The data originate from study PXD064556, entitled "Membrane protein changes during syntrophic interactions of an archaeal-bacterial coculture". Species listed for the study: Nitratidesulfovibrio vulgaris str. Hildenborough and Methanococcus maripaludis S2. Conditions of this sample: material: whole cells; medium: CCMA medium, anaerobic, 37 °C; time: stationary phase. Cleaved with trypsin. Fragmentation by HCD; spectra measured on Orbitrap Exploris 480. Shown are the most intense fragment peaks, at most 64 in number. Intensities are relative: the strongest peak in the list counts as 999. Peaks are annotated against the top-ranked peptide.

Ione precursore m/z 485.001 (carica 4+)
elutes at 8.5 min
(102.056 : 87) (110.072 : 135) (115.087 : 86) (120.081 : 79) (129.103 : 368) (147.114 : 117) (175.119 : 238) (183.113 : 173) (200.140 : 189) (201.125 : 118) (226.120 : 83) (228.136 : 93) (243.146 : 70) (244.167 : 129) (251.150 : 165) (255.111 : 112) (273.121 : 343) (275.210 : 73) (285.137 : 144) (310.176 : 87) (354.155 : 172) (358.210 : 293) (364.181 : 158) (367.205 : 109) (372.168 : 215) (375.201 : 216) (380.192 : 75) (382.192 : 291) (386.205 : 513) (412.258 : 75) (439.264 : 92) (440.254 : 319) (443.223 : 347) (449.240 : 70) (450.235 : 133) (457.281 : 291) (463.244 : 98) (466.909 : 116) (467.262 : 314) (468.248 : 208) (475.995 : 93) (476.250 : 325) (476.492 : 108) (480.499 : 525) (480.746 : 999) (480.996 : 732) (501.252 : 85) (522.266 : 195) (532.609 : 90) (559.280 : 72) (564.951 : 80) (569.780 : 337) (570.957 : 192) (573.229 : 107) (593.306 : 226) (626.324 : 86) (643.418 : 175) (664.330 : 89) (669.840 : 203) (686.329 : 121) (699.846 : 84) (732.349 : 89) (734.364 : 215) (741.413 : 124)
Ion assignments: 175.119: y1 +R, 375.201: y3 +AE, 522.266: y4 +F, 593.306: y5 +A, 501.252: y8 2+ +RHD, 569.780: y9 2+ +H, 380.192: y9 3+, 626.324: y10 2+ +I, 669.840: y11 2+ +S, 734.364: y12 2+ +E, 532.609: y13 3+ +K, 228.136: b2 +QV, 664.330: b11-NH3 2+, 699.846: b12-NH3 2+, 200.140: a2, 480.499: p-H2O 4+, 480.746: p-NH3 4+, 102.056: immonium E, 110.072: immonium H, 120.081: immonium F, 480.996: p-NH3 4+ isotope
Peptide: QVNKESIHRHDAFAER, 0.99
Elemental formula: C82H129N29O26 | Share of listed intensity explained: 40% | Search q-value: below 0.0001 | Protein's organism: Methanococcus maripaludis | Measured neutral mass: 1935.975 Da